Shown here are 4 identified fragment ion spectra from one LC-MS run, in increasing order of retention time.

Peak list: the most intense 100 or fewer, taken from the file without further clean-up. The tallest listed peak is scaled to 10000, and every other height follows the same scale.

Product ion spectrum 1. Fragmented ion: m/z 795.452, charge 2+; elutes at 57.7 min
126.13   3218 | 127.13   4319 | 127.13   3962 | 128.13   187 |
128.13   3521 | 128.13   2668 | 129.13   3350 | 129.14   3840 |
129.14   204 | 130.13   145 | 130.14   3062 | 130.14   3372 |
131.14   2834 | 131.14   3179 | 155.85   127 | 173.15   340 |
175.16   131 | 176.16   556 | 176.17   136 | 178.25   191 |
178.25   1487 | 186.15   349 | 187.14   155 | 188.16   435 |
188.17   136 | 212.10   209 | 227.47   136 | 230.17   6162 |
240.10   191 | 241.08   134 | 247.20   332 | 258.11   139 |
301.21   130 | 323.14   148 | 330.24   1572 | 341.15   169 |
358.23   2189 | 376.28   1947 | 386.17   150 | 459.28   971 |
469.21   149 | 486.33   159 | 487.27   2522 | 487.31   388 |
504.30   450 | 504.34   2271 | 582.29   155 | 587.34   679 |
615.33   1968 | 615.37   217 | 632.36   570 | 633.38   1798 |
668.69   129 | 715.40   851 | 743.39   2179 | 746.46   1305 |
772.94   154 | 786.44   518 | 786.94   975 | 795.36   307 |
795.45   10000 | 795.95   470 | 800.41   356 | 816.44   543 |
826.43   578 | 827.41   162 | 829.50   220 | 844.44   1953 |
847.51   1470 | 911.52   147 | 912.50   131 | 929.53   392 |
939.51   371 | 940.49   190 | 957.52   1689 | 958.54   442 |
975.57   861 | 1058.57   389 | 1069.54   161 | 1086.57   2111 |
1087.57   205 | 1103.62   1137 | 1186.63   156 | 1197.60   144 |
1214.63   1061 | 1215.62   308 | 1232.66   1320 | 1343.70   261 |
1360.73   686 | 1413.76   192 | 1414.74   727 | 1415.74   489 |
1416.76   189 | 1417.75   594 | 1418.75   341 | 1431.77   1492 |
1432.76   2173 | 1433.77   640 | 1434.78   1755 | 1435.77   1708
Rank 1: (+229.16)-QEQQTLEQK(+229.16)
Confidence: firm
Alternative assignments: nothing close
Formula: C62[13C]8H118N16[15N]2O23 | Bonds covered: 8 of 8
Interpreted peaks: reporter ion = 126.13, reporter ion = 127.13, reporter ion = 127.13, reporter ion = 128.13, reporter ion = 128.13, reporter ion = 128.13, reporter ion = 129.13, reporter ion = 129.14, reporter ion = 129.14, reporter ion = 130.13, reporter ion = 130.14, reporter ion = 130.14, reporter ion = 131.14, reporter ion = 131.14, tag ion = 230.17, EQ-H2O internal = 240.10, EQ internal = 258.11, a1 = 330.24, b1 = 358.23, y1 = 376.28, EQQ internal = 386.17, a2 = 459.28, y2-H2O = 486.33, b2 = 487.27, y2-NH3 = 487.31, y2 = 504.34, a3 = 587.34, b3 = 615.33, y3-H2O = 615.37, y3 = 633.38, a4 = 715.40, b4 = 743.39, y4 = 746.46, parent-H2O++ = 786.44, parent-NH3++ = 786.94, parent++ = 795.45, parent++ 13C = 795.95, a5 = 816.44, b5-H2O = 826.43, b5-NH3 = 827.41, y5-H2O = 829.50, b5 = 844.44, y5 = 847.51, a6 = 929.53, b6-H2O = 939.51, b6-NH3 = 940.49, b6 = 957.52, y6-NH3 = 958.54, y6 = 975.57, a7 = 1058.57, b7-NH3 = 1069.54, b7 = 1086.57, b7 13C = 1087.57, y7 = 1103.62, a8 = 1186.63, b8-NH3 = 1197.60, b8 = 1214.63, y8 = 1232.66

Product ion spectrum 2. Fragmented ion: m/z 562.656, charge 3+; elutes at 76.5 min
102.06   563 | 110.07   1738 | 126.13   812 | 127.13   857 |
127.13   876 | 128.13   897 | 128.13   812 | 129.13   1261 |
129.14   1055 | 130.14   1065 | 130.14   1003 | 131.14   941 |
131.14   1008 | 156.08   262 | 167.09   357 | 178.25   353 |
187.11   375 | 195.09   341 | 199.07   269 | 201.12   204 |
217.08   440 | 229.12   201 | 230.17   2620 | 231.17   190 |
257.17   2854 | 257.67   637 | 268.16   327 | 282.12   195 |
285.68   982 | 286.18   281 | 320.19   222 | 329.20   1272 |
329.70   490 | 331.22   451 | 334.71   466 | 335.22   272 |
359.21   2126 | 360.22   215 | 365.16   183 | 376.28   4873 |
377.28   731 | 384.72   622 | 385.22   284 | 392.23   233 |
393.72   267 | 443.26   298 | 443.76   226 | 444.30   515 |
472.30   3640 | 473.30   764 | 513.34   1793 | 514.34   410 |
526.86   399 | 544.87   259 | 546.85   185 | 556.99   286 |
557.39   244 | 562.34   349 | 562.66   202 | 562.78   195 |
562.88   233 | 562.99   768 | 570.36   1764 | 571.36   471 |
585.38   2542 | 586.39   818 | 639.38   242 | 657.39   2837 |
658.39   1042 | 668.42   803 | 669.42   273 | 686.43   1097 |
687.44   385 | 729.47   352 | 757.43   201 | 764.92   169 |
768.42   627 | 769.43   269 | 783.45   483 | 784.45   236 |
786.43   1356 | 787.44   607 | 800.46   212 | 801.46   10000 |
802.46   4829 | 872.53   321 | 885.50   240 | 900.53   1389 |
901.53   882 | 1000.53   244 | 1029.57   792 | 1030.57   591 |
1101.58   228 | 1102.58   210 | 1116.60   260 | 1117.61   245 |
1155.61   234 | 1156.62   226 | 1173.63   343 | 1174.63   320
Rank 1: (+229.16)-EILTDVESGHK(+229.16)
Confidence: firm
Alternative assignments: nothing close
Formula: C68[13C]8H126N16[15N]2O24 | Bonds covered: 10 of 10
Interpreted peaks: imm E = 102.06, imm H = 110.07, reporter ion = 126.13, reporter ion = 127.13, reporter ion = 127.13, reporter ion = 128.13, reporter ion = 128.13, reporter ion = 129.13, reporter ion = 129.14, reporter ion = 130.14, reporter ion = 130.14, reporter ion = 131.14, reporter ion = 131.14, GH-CO internal = 167.09, GH internal = 195.09, TD-H2O internal = 199.07, VE-CO internal = 201.12, TD internal = 217.08, VE internal = 229.12, tag ion = 230.17, tag ion 13C = 231.17, y2++ = 257.17, y2++ 13C = 257.67, SGH internal = 282.12, y3++ = 285.68, y3++ 13C = 286.18, y4-H2O++ = 320.19, y4++ = 329.20, y4++ 13C = 329.70, a1 = 331.22, b1 = 359.21, b1 13C = 360.22, y1 = 376.28, y1 13C = 377.28, y5-H2O++ = 384.72, y5-H2O++ 13C = 385.22, y5++ = 393.72, y6++ = 443.26, y6++ 13C = 443.76, a2 = 444.30, b2 = 472.30, b2 13C = 473.30, y2 = 513.34, y2 13C = 514.34, a3 = 557.39, parent+++ = 562.66, y3 = 570.36, y3 13C = 571.36, b3 = 585.38, b3 13C = 586.39, y4-H2O = 639.38, y4 = 657.39, y4 13C = 658.39, b4-H2O = 668.42, b4-H2O 13C = 669.42, b4 = 686.43, b4 13C = 687.44, y5-H2O = 768.42, y5-H2O 13C = 769.43, b5-H2O = 783.45, b5-H2O 13C = 784.45, y5 = 786.43, y5 13C = 787.44, b5 = 801.46, b5 13C = 802.46, a6 = 872.53, y6 = 885.50, b6 = 900.53, b6 13C = 901.53, y7 = 1000.53, b7 = 1029.57, b7 13C = 1030.57, y8 = 1101.58, y8 13C = 1102.58, b8 = 1116.60, b8 13C = 1117.61, b9-H2O = 1155.61, b9-H2O 13C = 1156.62, b9 = 1173.63, b9 13C = 1174.63

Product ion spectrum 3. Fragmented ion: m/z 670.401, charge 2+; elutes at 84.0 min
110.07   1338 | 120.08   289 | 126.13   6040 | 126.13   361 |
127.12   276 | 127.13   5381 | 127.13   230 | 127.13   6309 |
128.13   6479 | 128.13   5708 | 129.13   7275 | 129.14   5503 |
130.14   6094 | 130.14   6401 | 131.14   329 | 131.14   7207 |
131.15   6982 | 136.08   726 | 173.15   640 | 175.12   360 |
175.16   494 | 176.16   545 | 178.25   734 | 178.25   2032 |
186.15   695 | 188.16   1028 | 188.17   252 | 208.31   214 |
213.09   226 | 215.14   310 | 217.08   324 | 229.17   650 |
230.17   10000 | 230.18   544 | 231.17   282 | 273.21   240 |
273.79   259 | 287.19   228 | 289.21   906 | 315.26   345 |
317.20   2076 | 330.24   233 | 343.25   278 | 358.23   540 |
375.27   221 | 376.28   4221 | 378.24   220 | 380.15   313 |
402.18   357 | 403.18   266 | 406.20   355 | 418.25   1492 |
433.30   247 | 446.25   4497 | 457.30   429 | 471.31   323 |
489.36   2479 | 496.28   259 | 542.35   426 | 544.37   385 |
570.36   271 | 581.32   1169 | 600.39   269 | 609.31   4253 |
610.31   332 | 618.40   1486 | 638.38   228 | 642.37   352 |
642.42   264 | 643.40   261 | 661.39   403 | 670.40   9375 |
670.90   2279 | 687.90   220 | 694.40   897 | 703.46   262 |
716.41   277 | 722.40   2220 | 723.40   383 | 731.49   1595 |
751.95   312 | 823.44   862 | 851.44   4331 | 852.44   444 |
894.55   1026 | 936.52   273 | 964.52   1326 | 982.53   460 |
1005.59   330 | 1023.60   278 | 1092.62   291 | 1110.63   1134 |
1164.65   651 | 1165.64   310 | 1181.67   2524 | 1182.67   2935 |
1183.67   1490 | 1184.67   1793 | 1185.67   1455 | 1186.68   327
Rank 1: (+229.16)-SEYLELK(+229.16)
Confidence: firm
Alternative assignments: nothing close
Formula: C56[13C]8H104N10[15N]2O18 | Bonds covered: 6 of 6
Interpreted peaks: reporter ion = 126.13, reporter ion = 126.13, reporter ion = 127.12, reporter ion = 127.13, reporter ion = 127.13, reporter ion = 127.13, reporter ion = 128.13, reporter ion = 128.13, reporter ion = 129.13, reporter ion = 129.14, reporter ion = 130.14, reporter ion = 130.14, reporter ion = 131.14, reporter ion = 131.14, reporter ion = 131.15, imm Y = 136.08, tag ion = 230.17, tag ion 13C = 231.17, a1 = 289.21, b1 = 317.20, y1 = 376.28, EYL internal = 406.20, a2 = 418.25, b2 = 446.25, y2 = 489.36, a3 = 581.32, y3-H2O = 600.39, b3 = 609.31, b3 13C = 610.31, y3 = 618.40, parent-H2O++ = 661.39, parent++ = 670.40, parent++ 13C = 670.90, a4 = 694.40, b4 = 722.40, b4 13C = 723.40, y4 = 731.49, a5 = 823.44, b5 = 851.44, b5 13C = 852.44, y5 = 894.55, a6 = 936.52, b6 = 964.52, y6-H2O = 1005.59, y6 = 1023.60

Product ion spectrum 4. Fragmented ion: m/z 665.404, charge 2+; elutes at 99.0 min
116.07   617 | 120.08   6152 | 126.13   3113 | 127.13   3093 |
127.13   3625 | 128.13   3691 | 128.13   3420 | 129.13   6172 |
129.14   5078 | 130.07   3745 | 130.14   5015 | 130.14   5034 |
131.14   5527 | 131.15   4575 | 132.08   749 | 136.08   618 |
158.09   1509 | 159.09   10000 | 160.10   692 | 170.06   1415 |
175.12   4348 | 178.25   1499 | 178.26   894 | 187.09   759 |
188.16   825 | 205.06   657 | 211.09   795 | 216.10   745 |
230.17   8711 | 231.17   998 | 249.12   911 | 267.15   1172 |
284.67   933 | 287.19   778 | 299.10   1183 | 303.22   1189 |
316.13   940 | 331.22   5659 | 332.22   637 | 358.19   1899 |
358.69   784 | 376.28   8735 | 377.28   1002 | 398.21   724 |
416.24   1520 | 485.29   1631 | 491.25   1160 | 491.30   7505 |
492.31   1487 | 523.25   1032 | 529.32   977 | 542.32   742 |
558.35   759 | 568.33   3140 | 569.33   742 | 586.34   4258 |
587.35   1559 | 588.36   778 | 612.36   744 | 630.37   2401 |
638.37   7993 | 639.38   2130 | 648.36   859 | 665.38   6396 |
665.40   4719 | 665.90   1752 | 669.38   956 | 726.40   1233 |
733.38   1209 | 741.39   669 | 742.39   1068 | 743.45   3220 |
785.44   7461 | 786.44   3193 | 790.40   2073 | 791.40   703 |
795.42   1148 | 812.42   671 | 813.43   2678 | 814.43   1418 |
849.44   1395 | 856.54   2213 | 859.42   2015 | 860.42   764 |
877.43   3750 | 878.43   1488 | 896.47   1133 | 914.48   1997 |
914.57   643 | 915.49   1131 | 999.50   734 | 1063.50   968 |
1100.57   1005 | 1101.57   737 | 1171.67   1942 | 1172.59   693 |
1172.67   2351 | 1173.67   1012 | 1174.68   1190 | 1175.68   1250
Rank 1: (+229.16)-GELTLLIGER
Confidence: good
Alternative assignments: nothing close
Formula: C56[13C]4H105N14[15N]O18 | Bonds covered: 7 of 9
Interpreted peaks: reporter ion = 126.13, reporter ion = 127.13, reporter ion = 127.13, reporter ion = 128.13, reporter ion = 128.13, reporter ion = 129.13, reporter ion = 129.14, reporter ion = 130.14, reporter ion = 130.14, reporter ion = 131.14, reporter ion = 131.15, y1-NH3 = 158.09, y1 = 175.12, tag ion = 230.17, tag ion 13C = 231.17, b1 = 287.19, b2 = 416.24, b3 = 529.32, b4-H2O = 612.36, b4 = 630.37, parent++ = 665.40, parent++ 13C = 665.90, b5 = 743.45, b6 = 856.54, y8 = 914.57

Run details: Organism(s): Desulfitobacterium hafniense DCB-2. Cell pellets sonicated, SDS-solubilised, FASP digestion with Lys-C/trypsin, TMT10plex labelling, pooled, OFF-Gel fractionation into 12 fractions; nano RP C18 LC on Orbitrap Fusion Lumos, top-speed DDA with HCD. Sample details: strain: DCB-2; material: cells; extract: OFF-Gel peptide fraction; fraction: 02. enzyme=trypsin. Data were collected with HCD fragmentation on Orbitrap Fusion Lumos.